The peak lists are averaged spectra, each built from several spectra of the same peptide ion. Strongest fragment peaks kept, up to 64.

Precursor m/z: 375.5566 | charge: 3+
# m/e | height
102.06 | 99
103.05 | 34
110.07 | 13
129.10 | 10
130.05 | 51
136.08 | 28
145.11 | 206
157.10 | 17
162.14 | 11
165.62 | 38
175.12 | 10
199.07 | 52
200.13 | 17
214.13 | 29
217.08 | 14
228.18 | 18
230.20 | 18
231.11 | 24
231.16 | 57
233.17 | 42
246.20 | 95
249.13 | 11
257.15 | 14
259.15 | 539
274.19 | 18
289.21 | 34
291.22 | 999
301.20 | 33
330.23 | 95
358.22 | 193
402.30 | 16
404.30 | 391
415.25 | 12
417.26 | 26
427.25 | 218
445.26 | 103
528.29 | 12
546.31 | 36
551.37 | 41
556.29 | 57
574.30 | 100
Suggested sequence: [iTRAQ4plex]-NVSEFLK[iTRAQ4plex]
Probability: 99%
PTMs: an iTRAQ 4-plex tag on the N-terminus and an iTRAQ 4-plex tag on K7
Elemental formula: C46[13C]6H85N11[15N]2O14
Matched intensity: 85%
Bonds covered: 6 of 6
Protein: Leucine aminopeptidase (LAP, Q8IL11)
Position in protein: 152-158
Taxon: Plasmodium falciparum
Residues the ladder does not order: none
Marked peaks:
  102.06 imm(E)
  145.11 cleaved tag
  199.07 internal SE-18
  217.08 internal SE
  231.16 a1
  259.15 b1
  274.19 y1-17
  291.22 y1
  330.23 a2
  358.22 b2
  404.30 y2
  417.26 a3
  427.25 b3-18
  445.26 b3
  546.31 a4
  551.37 y3
  556.29 b4-18
  574.30 b4

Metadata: The sample is from Plasmodium falciparum. Fragmentation used: HCD.